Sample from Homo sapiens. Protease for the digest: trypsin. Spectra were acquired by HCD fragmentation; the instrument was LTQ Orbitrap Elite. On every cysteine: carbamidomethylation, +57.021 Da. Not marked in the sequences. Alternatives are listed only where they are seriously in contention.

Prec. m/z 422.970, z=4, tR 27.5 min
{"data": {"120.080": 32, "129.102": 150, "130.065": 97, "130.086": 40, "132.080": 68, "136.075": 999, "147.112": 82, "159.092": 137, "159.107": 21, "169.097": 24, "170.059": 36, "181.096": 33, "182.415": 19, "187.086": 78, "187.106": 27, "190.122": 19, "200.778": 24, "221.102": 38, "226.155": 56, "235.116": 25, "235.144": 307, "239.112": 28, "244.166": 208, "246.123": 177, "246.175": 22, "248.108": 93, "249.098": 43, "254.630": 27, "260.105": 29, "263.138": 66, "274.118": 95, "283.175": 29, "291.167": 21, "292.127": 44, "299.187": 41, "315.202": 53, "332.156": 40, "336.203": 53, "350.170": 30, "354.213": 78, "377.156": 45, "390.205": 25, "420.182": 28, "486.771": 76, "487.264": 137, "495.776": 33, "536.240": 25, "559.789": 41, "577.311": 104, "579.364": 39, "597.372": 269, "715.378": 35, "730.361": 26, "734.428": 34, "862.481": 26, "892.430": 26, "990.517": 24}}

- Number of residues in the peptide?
  Residues: 14.

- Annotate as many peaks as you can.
  147.112 = y1 +K, 244.166 = y2 +P, 315.202 = y3 +A, 597.372 = y6 +PGK, 299.187 = y6++, 734.428 = y7 +H, 862.481 = y8 +Q, 495.776 = y9++ +Q, 577.311 = y10++ +Y, 263.138 = b2 +YV, 350.170 = b3 +S, 536.240 = b4 +W, 129.102 = y1-H2O, 130.086 = y1-NH3, 226.155 = y2-H2O, 487.264 = y9-NH3++, 332.156 = b3-H2O, 235.144 = a2, 169.097 = internal AP, 187.106 = internal VS, 235.116 = internal HP, 246.123 = internal SW-CO, 274.118 = internal SW, 283.175 = internal PGK, 292.127 = internal YQ, 354.213 = internal PGKA, 136.075 = immonium Y, 159.092 = immonium W

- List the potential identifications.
  YVSWYQQHPGKAPK
Confidence in the match: 99%
Alternatives: none

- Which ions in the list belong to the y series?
  y1, y2, y3, y6, y7, y8, y9 and y10.

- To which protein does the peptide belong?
  Immunoglobulin lambda variable 2-8 (IGLV2-8, P01709), residues 53 to 66 (not unique: other genes encoding it, 2).